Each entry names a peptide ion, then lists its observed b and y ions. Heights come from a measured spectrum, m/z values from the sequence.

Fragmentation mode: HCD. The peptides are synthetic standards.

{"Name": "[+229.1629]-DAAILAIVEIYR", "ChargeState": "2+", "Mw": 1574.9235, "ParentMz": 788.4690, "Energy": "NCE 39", "mz_values": [175.119, 338.182, 345.197, 416.234, 451.266, 487.271, 580.309, 600.355, 679.377, 713.440, 784.477, 792.461, 863.499, 897.561, 976.583, 996.629, 1089.667, 1125.672, 1160.704, 1231.741, 1238.756], "intensity_values": [53, 13, 57, 40, 35, 74, 7, 69, 10, 54, 100, 11, 27, 46, 37, 15, 23, 19, 25, 54, 2], "assignment": ["y1", "y2", "b1", "b2", "y3", "b3", "y4", "b4", "y5", "b5", "b6", "y6", "y7", "b7", "y8", "b8", "y9", "b9", "y10", "y11", "b10"]}

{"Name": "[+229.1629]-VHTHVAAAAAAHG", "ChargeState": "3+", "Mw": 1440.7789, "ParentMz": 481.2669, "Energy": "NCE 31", "mz_values": [213.098, 284.135, 329.239, 352.706, 355.172, 402.240, 437.758, 466.298, 473.277, 497.247, 508.796, 544.314, 567.345, 568.284, 579.833, 615.351, 639.321, 738.389], "intensity_values": [81, 25, 11, 100, 13, 45, 48, 24, 69, 22, 70, 64, 38, 24, 46, 12, 52, 22], "assignment": ["y2", "y3", "b1", "b4 2+", "y4", "b5 2+", "b6 2+", "b2", "b7 2+", "y6", "b8 2+", "b9 2+", "b3", "y7", "b10 2+", "b11 2+", "y8", "y9"]}

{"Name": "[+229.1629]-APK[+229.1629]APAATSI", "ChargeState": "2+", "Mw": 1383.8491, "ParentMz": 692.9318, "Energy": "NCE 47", "mz_values": [132.102, 219.134, 301.207, 320.182, 398.260, 462.308, 497.826, 533.345, 559.309, 583.869, 630.346, 755.518, 826.555, 994.645, 1084.656], "intensity_values": [11, 20, 100, 2, 7, 10, 42, 14, 6, 2, 1, 9, 4, 2, 4], "assignment": ["y1", "y2", "b1", "y3", "b2", "b5 2+", "b6 2+", "b7 2+", "y6", "b8 2+", "y7", "b3", "b4", "b6", "y9"]}

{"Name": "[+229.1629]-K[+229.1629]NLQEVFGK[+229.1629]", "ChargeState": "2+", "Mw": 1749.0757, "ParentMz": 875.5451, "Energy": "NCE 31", "mz_values": [376.276, 433.297, 471.810, 536.332, 580.366, 585.866, 587.428, 659.400, 679.434, 687.911, 701.471, 808.477, 814.555, 936.535, 942.614, 1049.619, 1071.656, 1163.662, 1170.725, 1317.793, 1374.815], "intensity_values": [44, 87, 5, 13, 100, 22, 70, 18, 57, 14, 36, 38, 40, 46, 38, 31, 85, 77, 86, 69, 27], "assignment": ["y1", "y2", "b4 2+", "b5 2+", "y3", "b6 2+", "b1", "b7 2+", "y4", "b8 2+", "b2", "y5", "b3", "y6", "b4", "y7", "b5", "y8", "b6", "b7", "b8"]}

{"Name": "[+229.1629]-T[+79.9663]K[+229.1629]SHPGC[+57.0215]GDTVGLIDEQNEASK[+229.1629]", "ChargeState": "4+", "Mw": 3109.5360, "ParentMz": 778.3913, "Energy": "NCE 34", "mz_values": [376.276, 411.184, 463.308, 493.567, 496.770, 527.250, 534.345, 560.272, 579.279, 616.974, 663.387, 693.011, 739.847, 777.430, 839.905, 868.416, 905.489, 924.958, 981.500, 992.533, 1039.013, 1089.586, 1103.534, 1149.558], "intensity_values": [61, 6, 100, 9, 17, 15, 89, 3, 43, 8, 32, 7, 9, 46, 6, 46, 7, 30, 8, 9, 8, 7, 6, 6], "assignment": ["y1", "b1", "y2", "b9 3+", "b4 2+", "b10 3+", "y3", "b11 3+", "b12 3+", "b13 3+", "y4", "b15 3+", "b9 2+", "y5", "b11 2+", "b12 2+", "y6", "b13 2+", "b14 2+", "b4", "b15 2+", "b5", "b16 2+", "y8"]}

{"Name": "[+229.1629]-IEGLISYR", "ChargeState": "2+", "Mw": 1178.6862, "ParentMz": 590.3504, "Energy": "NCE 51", "mz_values": [175.119, 338.182, 343.254, 425.214, 472.297, 529.318, 538.298, 642.402, 651.382, 708.404, 755.486, 837.446], "intensity_values": [68, 9, 32, 10, 45, 100, 4, 42, 2, 9, 4, 3], "assignment": ["y1", "y2", "b1", "y3", "b2", "b3", "y4", "b4", "y5", "y6", "b5", "y7"]}

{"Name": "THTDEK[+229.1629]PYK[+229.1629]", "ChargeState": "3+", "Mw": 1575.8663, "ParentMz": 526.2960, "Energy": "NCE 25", "mz_values": [239.114, 340.162, 376.276, 471.248, 497.328, 561.850, 619.363, 636.392, 669.887], "intensity_values": [42, 5, 6, 35, 8, 13, 22, 28, 100], "assignment": ["b2", "b3", "y1", "b6 2+", "y4 2+", "y5 2+", "y6 2+", "y3", "y7 2+"]}

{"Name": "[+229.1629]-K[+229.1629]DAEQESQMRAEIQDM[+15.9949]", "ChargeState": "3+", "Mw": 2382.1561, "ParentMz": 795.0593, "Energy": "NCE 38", "mz_values": [166.053, 281.080, 294.218, 351.731, 387.250, 409.139, 451.771, 515.800, 580.322, 587.428, 623.838, 687.867, 753.387, 831.438, 902.535, 931.478, 988.020, 1052.049, 1109.562, 1159.636], "intensity_values": [24, 19, 9, 100, 13, 3, 48, 28, 37, 6, 17, 32, 14, 6, 9, 36, 10, 5, 9, 4], "assignment": ["y1", "y2", "b1 2+", "b2 2+", "b3 2+", "y3", "b4 2+", "b5 2+", "b6 2+", "b1", "b7 2+", "b8 2+", "b9 2+", "b10 2+", "b4", "b12 2+", "b13 2+", "b14 2+", "b15 2+", "b6"]}

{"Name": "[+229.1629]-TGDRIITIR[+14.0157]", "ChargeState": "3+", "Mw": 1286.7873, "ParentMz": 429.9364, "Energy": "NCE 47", "mz_values": [189.135, 302.219, 330.187, 331.218, 386.729, 388.239, 393.271, 403.266, 443.271, 479.296, 503.266, 516.350, 629.434], "intensity_values": [100, 12, 33, 16, 5, 18, 7, 34, 3, 3, 44, 30, 11], "assignment": ["y1", "y2", "b4 2+", "b1", "b5 2+", "b2", "y6 2+", "y3", "b6 2+", "y8 2+", "b3", "y4", "y5"]}

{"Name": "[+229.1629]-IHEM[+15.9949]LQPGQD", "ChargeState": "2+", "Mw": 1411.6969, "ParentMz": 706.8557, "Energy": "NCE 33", "mz_values": [262.103, 319.125, 343.254, 416.178, 435.241, 480.313, 499.271, 576.308, 609.356, 756.391, 869.475, 997.534], "intensity_values": [16, 12, 6, 100, 16, 12, 18, 6, 16, 10, 18, 54], "assignment": ["y2", "y3", "b1", "y4", "b5 2+", "b2", "b6 2+", "b8 2+", "b3", "b4", "b5", "b6"]}

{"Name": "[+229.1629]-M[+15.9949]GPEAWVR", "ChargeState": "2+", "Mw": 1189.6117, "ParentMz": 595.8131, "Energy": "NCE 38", "mz_values": [175.119, 274.187, 377.206, 379.203, 434.227, 460.267, 531.304, 660.322, 731.360, 757.399, 814.421, 917.439, 1016.507], "intensity_values": [100, 7, 8, 1, 4, 5, 38, 8, 14, 10, 34, 6, 3], "assignment": ["y1", "y2", "b1", "y6 2+", "b2", "y3", "y4", "b4", "b5", "y6", "y7", "b6", "b7"]}